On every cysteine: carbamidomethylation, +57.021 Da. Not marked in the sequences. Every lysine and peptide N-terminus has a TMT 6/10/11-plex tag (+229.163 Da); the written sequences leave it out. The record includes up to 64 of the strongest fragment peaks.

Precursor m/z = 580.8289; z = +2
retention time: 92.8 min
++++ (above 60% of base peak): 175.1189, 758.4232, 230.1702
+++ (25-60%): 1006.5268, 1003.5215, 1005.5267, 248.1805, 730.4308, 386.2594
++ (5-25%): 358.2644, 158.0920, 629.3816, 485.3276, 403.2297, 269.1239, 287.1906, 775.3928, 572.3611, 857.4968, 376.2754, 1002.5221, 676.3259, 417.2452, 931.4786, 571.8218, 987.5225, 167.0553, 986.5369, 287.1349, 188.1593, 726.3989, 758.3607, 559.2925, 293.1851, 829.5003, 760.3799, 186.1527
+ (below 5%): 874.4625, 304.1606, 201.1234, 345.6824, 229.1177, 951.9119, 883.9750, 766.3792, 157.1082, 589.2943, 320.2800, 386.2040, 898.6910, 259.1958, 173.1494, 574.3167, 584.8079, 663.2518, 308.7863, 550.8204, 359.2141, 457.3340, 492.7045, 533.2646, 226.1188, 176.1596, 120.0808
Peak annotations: 175.12 = y1, 758.42 = b6, 230.17 = intact tag, 730.43 = a6, 386.26 = b2, 358.26 = a2, 158.09 = y1-NH3, 629.38 = b5, 485.33 = b3, 403.23 = y3, 287.19 = b1, 775.39 = y7, 572.36 = b4, 857.50 = b7, 676.33 = y6, 571.82 = p-H2O 2+, 986.54 = b8, 287.13 = y2-NH3, 758.36 = y7-NH3, 829.50 = a7, 874.46 = y8, 304.16 = y2, 201.12 = internal EV-CO, 229.12 = internal EV, 157.11 = y1-H2O, 589.29 = y5, 386.20 = y3-NH3, 259.20 = a1, 457.33 = a3
Call: GVVSGEVER, probability 0.99
Precursor mass error: +2.8 ppm
Explained intensity: 60%
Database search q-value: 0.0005
Protein: CCAAT/enhancer-binding protein zeta (CEBPZ, Q03701)
Organism: Homo sapiens
Order not fixed by the main ion series: none

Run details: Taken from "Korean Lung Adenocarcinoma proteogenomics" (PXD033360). Organism: Homo sapiens. Conditions of this sample: material: lung tissue; clinical group: never-smoker lung adenocarcinoma without EGFR or ALK alteration; extract: tryptic peptides, high-pH reversed-phase fraction, global proteome; fraction: 23. The protein sample was treated with trypsin for digestion. Spectra from Q Exactive, fragmentation method HCD.